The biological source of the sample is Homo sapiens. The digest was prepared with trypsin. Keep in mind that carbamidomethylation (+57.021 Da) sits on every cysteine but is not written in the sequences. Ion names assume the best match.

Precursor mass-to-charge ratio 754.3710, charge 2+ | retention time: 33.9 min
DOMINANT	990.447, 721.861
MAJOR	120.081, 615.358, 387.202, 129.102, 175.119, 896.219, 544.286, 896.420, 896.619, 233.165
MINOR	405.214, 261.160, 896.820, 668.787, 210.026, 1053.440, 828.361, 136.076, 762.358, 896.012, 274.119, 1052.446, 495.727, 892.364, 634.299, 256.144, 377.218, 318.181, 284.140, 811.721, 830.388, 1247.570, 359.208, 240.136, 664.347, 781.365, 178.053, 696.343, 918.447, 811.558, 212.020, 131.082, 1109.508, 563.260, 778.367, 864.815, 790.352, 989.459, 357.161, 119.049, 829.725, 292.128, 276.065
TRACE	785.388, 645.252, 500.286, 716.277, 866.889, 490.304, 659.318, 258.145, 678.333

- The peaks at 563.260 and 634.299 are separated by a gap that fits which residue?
  Gap of 71.039 observed, consistent with residue mass 71.037 for alanine (A).

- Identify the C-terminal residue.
  Lysine, i.e. K.

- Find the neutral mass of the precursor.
  1506.727 Da [(m/z − 1.00728) × 2].

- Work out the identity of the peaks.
  y(4)	563.260
y(5) +A	634.299
y(6) +Q	762.358
y(8) +PM	990.447
y(8)^2	495.727
y(11) +GSI	1247.570
b(2) +IF	261.160
b(3) +G	318.181
b(4) +S	405.214
b(6) +IP	615.358
y(1)-H2O	129.102
y(2)-NH3	258.145
b(4)-H2O	387.202
b(5)-H2O	500.286
a(2)	233.165
a(4)	377.218
FGS-H2O internal	274.119
FGS internal	292.128
PMQ internal	357.161
imm. F	120.081

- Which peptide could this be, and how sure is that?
  IFGSIPMQACQQK, probability 0.99

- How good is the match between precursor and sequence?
  Since the calculated m/z is 754.3734, the error works out to -3.2 ppm.